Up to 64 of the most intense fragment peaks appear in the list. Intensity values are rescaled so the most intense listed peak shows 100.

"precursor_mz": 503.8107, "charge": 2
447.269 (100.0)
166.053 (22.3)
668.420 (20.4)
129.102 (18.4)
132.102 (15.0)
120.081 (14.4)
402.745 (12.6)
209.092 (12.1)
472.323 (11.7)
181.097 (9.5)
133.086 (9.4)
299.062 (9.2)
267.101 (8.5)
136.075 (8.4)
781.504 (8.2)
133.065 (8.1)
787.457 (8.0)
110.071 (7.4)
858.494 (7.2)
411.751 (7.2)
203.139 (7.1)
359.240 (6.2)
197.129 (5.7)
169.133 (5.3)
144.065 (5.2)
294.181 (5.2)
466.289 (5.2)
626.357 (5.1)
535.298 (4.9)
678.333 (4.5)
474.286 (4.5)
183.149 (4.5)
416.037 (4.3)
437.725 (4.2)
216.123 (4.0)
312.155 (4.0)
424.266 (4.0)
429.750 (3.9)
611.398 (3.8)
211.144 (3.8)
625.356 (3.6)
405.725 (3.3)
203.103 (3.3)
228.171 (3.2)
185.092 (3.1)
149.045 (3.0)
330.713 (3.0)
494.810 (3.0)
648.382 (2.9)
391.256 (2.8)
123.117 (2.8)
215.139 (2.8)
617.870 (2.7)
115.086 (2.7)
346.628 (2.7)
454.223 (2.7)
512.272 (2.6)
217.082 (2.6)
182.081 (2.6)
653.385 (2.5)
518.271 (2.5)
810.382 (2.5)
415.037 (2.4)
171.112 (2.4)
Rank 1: (-17.03)-QPLGRIRAL 99%
Formula: C45H79N15O11; Calculated mass: 1005.6083 Da; Precursor error: -1.5 ppm; From protein: RING finger protein 214 (RNF214, Q8ND24); Measured neutral mass: 1005.607 Da
Fragment matches: 668.42 [y6-NH3], 132.10 [y1], 402.75 [b7^2+], 209.09 [b2], 472.32 [y4], 181.10 [a2], 781.50 [y7-NH3], 787.46 [b7-NH3], 858.49 [b8-NH3], 203.14 [y2], 359.24 [y3], 294.18 [a3], 535.30 [b5], 424.27 [int. PLGR], 429.75 [b8-NH3^2+], 611.40 [y5-NH3], 494.81 [parent-H2O^2+], 648.38 [b6], 391.26 [y7-NH3^2+], 518.27 [b5-NH3]

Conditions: The material is from Homo sapiens. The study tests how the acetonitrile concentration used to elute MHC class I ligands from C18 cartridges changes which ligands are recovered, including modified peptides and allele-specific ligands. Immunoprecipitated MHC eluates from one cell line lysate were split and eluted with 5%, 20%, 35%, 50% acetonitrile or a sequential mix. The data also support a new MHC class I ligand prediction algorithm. Conditions of this sample: strain: LP-1; material: cell line MHC class I immunopeptides; extract: sequential acetonitrile elution (mix). Digestion protocol: none (no protease). Setup: Q Exactive, HCD.